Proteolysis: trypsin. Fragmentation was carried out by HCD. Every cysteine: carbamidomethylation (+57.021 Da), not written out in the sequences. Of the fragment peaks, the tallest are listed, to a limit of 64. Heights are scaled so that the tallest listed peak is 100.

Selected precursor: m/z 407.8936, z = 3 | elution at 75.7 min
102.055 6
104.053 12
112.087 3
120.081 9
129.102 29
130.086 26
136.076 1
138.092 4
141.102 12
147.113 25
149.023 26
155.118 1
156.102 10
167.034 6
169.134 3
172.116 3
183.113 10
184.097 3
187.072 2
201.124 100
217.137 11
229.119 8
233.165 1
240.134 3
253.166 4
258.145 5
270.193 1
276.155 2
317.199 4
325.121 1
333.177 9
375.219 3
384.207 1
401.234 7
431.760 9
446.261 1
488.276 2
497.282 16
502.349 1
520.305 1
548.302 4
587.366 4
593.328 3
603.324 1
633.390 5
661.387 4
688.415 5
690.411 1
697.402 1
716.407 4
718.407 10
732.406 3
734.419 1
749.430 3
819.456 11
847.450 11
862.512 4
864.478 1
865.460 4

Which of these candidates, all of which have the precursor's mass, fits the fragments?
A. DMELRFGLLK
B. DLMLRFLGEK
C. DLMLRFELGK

Choice B (DLMLRFLGEK).

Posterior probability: 0.99
Fragment matches:
ion	m/z
imm. E	102.055
imm. M	104.053
imm. R-NH3	112.087
imm. F	120.081
y1-H2O+	129.102
y1-NH3+	130.086
y1+	147.113
int(GE)	187.072
a2+	201.124
b2+	229.119
y2-H2O+	258.145
int(LR)	270.193
y2+	276.155
y3+	333.177
y6++	375.219
int(MLR)	401.234
y7++	431.760
y4+	446.261
y8-H2O++	488.276
y8++	497.282
int(MLRF)	548.302
y5+	593.328
y6-NH3+	732.406
y6+	749.430
y7+	862.512